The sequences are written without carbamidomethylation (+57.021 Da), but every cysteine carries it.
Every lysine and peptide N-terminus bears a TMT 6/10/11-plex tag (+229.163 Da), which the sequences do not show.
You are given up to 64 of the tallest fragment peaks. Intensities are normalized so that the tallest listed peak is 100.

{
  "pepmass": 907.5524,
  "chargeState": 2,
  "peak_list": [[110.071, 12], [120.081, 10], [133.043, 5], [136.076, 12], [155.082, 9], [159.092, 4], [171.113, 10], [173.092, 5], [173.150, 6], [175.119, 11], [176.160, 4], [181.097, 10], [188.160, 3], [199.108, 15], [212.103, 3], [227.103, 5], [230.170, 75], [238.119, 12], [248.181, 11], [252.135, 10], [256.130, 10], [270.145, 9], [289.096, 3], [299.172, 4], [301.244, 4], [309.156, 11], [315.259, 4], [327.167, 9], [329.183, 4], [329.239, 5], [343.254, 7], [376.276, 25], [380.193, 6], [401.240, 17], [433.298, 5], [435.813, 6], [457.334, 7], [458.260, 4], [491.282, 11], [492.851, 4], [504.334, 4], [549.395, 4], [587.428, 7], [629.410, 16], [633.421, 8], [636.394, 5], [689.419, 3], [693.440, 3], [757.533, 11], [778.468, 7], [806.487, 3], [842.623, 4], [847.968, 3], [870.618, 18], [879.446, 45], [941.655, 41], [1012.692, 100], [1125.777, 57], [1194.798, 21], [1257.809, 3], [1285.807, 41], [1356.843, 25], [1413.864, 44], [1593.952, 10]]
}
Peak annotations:
m/z 401.24: y4
m/z 458.26: y5 +G
m/z 587.43: b1 +K
m/z 757.53: b3 +GL
m/z 870.62: b4 +I
m/z 941.66: b5 +A
m/z 1012.69: b6 +A
m/z 1125.78: b7 +I
m/z 1285.81: b8 +C
m/z 1356.84: b9 +A
m/z 1413.86: b10 +G
m/z 806.49: b12 2+ +PT
m/z 1593.95: b12-H2O
m/z 842.62: a4
m/z 1257.81: a8
m/z 155.08: int(GP)
m/z 171.11: int(GL)
m/z 173.09: int(TA)
m/z 181.10: int(PT-H2O)
m/z 199.11: int(PT)
m/z 238.12: int(GPT-H2O)
m/z 252.14: int(PTA-H2O)
m/z 256.13: int(GPT)
m/z 270.15: int(PTA)
m/z 289.10: int(CAG)
m/z 327.17: int(AGPT)
m/z 133.04: immonium C(cam)
m/z 230.17: tag ion
Proposed peptide: KGLIAAICAGPTAL
Chance of being right: 99%
Other possibilities: nothing close
Modifications: only the fixed ones
Molecular formula: C76[13C]8H146N18[15N]2O21S
Monoisotopic mass: 1813.0901 Da
Mass error: +0.1 ppm
Cleavages seen: 10 of 13
Protein match: Parkinson disease protein 7 (PARK7, Q99497)
Position in protein: 99-112
Termini: one end was not made by the enzyme
Order not shown by the fragments: G2-L3, P11-T12, A13-L14

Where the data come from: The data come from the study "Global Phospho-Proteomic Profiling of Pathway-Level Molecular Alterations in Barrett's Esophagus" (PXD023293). Species of origin: Homo sapiens. The sample: material: esophageal biopsy; multiplexed: Barrett's esophagus, paired adjacent normal and non-Barrett's control biopsies. Peptides were generated by digestion with trypsin. Instrument | Q Exactive HF-X. Note that fragments of known charge are reported as if singly charged.